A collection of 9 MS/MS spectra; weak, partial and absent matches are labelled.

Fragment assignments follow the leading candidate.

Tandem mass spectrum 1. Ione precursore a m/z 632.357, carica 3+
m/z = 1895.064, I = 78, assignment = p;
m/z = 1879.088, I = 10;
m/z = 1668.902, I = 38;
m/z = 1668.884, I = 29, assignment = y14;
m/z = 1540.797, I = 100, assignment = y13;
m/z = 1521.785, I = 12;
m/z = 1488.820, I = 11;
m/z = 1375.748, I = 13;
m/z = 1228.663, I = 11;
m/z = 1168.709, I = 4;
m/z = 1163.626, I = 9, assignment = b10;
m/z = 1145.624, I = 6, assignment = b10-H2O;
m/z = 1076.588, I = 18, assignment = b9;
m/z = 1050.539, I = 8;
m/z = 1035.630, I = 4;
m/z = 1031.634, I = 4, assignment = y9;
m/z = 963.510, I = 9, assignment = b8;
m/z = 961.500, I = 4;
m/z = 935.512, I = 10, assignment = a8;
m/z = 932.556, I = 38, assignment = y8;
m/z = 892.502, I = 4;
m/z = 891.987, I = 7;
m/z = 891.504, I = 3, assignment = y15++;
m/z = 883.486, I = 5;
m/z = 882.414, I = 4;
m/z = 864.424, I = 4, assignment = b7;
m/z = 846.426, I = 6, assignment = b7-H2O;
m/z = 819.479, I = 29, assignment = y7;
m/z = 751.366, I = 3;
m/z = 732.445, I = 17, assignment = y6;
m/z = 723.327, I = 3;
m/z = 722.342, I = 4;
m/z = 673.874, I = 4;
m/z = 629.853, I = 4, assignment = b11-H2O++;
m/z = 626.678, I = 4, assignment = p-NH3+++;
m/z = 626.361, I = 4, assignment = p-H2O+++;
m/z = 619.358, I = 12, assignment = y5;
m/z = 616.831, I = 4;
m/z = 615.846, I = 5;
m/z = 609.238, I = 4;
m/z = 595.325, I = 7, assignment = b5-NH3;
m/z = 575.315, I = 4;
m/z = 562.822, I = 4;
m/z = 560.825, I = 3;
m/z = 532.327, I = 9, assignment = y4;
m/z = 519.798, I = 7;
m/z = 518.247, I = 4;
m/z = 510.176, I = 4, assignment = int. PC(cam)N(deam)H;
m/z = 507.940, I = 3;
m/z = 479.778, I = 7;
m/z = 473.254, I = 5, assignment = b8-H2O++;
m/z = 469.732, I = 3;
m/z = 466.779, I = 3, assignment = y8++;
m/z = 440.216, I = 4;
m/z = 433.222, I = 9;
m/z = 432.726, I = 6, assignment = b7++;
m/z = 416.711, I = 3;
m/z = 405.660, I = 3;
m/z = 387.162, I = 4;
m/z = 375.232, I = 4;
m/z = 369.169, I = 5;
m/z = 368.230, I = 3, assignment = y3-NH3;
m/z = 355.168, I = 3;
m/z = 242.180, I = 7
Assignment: IIKPC(cam)N(deam)HVLSLSFPIR
Certainty: 95%
Modified residues: carbamidomethylation on C5 and deamidation on N6

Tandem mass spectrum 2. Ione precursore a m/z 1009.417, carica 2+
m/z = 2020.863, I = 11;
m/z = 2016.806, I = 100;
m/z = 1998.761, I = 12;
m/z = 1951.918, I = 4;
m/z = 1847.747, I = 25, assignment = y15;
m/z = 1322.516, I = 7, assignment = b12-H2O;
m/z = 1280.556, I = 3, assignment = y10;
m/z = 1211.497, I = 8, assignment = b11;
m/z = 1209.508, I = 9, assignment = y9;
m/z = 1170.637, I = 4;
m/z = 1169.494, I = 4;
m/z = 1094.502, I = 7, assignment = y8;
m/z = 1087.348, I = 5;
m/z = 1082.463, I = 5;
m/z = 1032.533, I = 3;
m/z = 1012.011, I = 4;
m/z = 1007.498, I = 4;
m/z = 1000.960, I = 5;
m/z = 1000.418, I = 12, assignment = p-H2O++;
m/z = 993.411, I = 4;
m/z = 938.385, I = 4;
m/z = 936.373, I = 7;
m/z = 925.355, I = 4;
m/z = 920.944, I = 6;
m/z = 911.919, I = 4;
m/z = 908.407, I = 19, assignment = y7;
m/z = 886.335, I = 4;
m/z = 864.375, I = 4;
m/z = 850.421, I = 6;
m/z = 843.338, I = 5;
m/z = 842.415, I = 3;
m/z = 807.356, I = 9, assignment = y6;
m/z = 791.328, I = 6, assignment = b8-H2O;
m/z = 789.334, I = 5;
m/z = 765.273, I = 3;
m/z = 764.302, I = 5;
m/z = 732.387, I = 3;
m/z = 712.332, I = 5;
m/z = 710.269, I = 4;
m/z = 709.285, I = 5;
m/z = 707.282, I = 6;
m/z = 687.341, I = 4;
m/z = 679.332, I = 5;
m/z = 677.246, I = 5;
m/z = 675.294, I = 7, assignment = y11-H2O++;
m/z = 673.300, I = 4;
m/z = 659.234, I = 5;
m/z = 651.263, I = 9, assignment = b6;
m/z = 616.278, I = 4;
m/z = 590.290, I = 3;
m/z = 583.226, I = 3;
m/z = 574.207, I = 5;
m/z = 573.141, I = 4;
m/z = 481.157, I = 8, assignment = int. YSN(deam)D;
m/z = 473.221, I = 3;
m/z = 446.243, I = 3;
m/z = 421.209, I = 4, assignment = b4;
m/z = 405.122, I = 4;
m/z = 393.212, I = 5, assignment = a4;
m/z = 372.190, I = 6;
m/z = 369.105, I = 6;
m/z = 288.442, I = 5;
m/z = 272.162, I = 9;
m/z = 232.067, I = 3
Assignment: VAYSN(deam)DSAN(deam)WTEYQDPR
Certainty: 85%
Modified residues: deamidation on N5 and deamidation on N9 | Protein's organism: Homo sapiens

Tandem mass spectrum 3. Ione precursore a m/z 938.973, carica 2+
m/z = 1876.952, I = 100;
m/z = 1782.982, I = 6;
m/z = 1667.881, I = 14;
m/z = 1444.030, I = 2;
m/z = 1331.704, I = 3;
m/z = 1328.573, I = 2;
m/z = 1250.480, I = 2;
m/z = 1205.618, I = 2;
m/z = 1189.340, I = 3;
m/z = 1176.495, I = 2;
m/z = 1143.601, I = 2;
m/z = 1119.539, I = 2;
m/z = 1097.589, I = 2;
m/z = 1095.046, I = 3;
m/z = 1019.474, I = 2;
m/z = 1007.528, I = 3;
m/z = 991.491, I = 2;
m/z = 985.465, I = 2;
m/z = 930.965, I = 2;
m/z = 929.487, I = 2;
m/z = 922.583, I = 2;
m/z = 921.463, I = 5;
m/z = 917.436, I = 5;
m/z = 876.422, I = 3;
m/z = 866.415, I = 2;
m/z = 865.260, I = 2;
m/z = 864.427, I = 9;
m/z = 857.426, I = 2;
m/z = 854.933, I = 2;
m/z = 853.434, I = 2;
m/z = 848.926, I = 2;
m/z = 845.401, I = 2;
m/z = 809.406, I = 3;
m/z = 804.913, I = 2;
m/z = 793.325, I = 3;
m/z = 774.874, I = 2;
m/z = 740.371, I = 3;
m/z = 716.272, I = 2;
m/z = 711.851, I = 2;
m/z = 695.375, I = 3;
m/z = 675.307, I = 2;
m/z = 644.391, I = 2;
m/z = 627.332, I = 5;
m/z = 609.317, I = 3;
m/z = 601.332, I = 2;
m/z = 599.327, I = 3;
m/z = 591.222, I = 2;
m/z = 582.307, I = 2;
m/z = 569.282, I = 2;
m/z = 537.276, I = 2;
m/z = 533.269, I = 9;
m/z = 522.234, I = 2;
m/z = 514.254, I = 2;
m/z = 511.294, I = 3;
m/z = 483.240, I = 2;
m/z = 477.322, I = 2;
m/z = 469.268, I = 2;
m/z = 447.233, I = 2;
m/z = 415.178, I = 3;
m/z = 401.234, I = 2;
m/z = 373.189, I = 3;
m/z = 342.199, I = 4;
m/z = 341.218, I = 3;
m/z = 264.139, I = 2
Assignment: none found

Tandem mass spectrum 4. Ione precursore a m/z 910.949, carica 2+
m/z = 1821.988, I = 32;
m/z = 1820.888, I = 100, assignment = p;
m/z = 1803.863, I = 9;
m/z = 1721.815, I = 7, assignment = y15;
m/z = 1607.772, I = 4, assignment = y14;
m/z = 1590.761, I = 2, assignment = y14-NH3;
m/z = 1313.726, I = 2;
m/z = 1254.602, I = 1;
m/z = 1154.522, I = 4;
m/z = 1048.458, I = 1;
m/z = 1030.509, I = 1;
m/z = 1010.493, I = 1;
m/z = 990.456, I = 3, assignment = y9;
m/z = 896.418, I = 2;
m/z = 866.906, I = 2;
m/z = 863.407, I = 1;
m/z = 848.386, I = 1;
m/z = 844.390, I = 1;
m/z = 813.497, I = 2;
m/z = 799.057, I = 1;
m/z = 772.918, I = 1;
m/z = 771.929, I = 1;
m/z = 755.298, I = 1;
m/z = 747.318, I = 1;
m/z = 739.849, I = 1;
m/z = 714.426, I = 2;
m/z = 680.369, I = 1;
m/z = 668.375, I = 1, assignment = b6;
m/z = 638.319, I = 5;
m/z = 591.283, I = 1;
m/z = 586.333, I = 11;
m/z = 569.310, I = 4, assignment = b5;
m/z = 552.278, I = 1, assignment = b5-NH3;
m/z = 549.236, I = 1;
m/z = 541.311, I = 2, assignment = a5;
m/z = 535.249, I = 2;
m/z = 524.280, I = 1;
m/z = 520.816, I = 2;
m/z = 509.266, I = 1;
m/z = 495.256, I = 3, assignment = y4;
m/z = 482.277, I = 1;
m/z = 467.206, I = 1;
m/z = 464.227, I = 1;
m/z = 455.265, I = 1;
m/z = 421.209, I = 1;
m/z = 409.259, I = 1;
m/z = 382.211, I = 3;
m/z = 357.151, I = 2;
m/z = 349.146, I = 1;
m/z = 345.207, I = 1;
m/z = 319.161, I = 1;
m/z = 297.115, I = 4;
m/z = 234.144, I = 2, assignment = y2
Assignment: VNQNLVYESGSLNFSK + a sodium ion in place of a proton (+21.982 Da) (site open)
Certainty: 40%

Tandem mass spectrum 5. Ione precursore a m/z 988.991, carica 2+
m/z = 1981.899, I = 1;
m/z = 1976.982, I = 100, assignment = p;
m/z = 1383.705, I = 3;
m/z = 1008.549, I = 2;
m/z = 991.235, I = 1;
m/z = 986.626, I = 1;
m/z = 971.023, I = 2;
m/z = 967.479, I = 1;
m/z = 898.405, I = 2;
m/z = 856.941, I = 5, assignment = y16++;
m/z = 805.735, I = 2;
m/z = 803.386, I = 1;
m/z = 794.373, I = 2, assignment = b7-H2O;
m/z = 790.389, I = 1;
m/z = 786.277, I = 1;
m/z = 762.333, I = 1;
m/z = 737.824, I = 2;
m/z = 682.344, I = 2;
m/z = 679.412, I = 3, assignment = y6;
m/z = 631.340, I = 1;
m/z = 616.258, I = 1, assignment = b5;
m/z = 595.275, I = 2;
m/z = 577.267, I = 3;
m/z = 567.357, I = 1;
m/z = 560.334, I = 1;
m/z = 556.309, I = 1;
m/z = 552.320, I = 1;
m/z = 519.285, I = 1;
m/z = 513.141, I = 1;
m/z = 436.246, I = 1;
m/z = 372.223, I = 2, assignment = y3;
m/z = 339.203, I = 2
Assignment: TYITDPVSAPC(cam)APPLQPK and a sodium ion in place of a proton (+21.982 Da), position not fixed by the fragments
Certainty: 40%

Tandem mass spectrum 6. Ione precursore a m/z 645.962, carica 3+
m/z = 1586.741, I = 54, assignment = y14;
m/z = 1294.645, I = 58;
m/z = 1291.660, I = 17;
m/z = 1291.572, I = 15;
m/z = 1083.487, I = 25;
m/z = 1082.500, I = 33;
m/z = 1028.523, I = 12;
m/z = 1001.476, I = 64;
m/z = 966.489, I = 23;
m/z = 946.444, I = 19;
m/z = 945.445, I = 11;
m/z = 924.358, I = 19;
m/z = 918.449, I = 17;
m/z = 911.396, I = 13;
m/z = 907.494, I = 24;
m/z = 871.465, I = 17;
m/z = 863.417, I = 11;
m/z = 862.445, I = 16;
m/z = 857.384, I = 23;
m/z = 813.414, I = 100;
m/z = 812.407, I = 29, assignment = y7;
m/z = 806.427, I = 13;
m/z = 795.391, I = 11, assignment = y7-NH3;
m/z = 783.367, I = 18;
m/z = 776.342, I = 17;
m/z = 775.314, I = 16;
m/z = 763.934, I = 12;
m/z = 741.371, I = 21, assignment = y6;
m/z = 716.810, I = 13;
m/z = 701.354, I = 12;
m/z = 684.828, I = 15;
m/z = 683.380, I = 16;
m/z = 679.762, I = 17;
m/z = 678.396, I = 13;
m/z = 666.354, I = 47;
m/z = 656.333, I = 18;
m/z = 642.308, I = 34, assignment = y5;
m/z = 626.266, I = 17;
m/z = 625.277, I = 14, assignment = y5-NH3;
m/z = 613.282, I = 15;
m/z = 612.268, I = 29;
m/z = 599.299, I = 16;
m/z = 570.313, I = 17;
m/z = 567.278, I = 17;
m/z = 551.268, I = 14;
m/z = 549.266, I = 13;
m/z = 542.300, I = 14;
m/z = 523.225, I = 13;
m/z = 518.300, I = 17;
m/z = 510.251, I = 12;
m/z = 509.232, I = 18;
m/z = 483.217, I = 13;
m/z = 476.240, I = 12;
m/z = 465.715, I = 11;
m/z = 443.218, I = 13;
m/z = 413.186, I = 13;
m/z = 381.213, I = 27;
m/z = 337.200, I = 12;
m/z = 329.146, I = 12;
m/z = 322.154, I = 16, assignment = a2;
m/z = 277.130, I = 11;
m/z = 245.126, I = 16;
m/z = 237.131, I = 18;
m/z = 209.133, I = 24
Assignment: YWPQEAGEYAVHVLC(cam)N
Certainty: 85%
Modified residues: carbamidomethylation on C15 | Protein's organism: Homo sapiens

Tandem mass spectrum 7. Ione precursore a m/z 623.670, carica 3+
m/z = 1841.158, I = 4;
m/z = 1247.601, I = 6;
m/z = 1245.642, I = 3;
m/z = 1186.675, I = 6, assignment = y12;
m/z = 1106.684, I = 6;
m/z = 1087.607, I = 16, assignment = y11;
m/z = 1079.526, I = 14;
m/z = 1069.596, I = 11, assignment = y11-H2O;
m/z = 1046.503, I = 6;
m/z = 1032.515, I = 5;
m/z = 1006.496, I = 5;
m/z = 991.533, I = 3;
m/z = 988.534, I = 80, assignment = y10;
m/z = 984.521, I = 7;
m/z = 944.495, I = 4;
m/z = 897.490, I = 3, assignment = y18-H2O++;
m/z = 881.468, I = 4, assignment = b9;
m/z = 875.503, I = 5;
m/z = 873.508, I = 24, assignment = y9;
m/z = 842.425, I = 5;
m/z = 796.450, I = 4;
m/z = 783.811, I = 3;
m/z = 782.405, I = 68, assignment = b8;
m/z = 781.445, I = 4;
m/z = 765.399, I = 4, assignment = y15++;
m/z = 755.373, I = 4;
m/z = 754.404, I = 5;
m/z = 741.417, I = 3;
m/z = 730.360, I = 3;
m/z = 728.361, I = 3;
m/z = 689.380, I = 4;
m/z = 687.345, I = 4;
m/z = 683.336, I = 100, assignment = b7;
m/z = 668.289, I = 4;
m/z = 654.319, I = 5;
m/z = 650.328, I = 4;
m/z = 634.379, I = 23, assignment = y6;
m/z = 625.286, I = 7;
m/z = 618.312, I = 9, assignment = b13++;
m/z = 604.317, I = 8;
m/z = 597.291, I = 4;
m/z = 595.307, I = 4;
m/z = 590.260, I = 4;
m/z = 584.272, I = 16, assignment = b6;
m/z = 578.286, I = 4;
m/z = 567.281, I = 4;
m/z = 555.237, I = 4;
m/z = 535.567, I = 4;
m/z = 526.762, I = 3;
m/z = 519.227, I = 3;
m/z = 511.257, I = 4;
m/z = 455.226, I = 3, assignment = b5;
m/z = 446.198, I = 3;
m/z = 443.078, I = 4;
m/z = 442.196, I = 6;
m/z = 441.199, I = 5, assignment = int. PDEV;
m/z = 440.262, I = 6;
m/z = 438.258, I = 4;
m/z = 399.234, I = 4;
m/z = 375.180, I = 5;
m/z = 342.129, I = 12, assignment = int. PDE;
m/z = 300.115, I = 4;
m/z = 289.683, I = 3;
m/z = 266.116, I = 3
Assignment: GGKPDEVVVDGT(-h2o)VSSTVLK
Certainty: 35%

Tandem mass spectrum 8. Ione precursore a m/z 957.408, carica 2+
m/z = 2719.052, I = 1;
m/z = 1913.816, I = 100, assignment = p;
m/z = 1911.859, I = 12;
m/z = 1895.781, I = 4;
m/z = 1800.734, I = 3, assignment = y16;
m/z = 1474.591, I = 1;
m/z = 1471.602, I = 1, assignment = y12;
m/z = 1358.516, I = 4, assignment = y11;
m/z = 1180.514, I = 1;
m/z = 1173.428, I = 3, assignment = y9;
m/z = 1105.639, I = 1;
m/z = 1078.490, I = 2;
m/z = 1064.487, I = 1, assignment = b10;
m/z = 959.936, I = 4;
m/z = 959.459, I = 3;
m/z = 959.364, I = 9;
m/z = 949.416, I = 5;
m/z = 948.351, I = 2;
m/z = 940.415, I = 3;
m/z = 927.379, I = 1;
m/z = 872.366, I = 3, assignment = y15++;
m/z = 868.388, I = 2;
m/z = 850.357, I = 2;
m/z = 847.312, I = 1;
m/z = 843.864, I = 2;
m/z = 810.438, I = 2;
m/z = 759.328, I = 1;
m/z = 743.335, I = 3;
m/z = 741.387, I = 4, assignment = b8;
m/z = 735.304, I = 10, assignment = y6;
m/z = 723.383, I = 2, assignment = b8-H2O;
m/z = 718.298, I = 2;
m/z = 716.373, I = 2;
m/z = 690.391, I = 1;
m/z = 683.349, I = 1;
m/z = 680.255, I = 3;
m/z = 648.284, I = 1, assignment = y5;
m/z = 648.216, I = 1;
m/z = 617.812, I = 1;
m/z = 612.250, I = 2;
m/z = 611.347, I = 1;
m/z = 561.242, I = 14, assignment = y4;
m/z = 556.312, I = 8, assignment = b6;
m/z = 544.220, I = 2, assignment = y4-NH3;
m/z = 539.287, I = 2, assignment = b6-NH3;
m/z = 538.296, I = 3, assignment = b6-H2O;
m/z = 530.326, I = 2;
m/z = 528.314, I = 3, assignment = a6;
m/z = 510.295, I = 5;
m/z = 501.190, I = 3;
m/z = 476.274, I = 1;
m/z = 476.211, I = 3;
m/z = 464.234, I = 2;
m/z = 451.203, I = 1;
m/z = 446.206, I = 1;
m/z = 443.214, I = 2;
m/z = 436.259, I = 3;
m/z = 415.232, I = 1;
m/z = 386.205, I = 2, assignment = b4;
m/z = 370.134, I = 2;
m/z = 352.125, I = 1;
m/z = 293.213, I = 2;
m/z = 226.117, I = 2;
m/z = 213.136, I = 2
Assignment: LGSQGIGQC(cam)YDSSPC(cam)ER
Certainty: 99%
Modified residues: carbamidomethylation on C9 and carbamidomethylation on C15 | Protein's organism: Homo sapiens

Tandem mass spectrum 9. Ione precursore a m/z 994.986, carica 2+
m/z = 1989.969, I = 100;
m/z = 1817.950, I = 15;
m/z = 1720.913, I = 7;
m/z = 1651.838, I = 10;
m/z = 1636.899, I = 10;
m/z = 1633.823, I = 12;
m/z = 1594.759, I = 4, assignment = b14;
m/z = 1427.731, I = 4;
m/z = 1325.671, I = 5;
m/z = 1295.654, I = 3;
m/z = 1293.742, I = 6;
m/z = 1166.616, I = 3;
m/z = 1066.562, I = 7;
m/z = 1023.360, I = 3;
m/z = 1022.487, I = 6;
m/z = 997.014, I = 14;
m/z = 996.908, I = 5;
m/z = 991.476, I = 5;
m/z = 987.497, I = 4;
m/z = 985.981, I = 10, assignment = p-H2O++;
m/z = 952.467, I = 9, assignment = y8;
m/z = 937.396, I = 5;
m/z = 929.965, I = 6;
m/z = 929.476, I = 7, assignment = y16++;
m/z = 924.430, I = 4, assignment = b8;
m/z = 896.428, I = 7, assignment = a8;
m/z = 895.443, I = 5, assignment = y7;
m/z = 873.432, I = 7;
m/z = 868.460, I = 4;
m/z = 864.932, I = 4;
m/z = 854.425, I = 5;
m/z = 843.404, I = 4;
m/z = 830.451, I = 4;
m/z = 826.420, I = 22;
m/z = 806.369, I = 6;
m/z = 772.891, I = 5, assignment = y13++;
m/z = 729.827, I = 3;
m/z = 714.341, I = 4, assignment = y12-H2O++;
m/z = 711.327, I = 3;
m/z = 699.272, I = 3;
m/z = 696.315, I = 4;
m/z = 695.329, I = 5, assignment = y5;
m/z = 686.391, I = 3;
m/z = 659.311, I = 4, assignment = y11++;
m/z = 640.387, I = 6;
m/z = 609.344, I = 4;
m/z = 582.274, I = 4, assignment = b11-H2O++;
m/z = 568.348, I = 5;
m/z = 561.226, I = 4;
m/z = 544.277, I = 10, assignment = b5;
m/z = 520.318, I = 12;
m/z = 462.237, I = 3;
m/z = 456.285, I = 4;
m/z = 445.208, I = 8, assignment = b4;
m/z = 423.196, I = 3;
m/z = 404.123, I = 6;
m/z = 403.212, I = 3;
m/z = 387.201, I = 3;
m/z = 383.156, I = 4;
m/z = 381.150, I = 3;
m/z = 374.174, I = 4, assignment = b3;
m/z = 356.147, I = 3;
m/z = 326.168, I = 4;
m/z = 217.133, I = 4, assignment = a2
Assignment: MIEAVQN(deam)HIGSLNWGYR
Certainty: 65%
Close rivals: MIEAVQ(deam)NHIGSLNWGYR (30%)
The peaks do not settle the modification site.
Protein's organism: Homo sapiens

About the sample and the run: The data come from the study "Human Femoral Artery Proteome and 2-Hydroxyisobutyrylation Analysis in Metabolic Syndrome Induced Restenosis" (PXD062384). The sample was sourced from Homo sapiens. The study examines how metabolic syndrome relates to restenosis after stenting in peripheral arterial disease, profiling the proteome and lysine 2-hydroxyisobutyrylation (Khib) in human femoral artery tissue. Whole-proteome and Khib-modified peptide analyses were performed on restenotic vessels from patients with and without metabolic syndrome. Digested with trypsin. Mass spectrometer used: timsTOF Pro. Processing: isotope clusters collapsed and converted to charge 1; other peaks left as measured.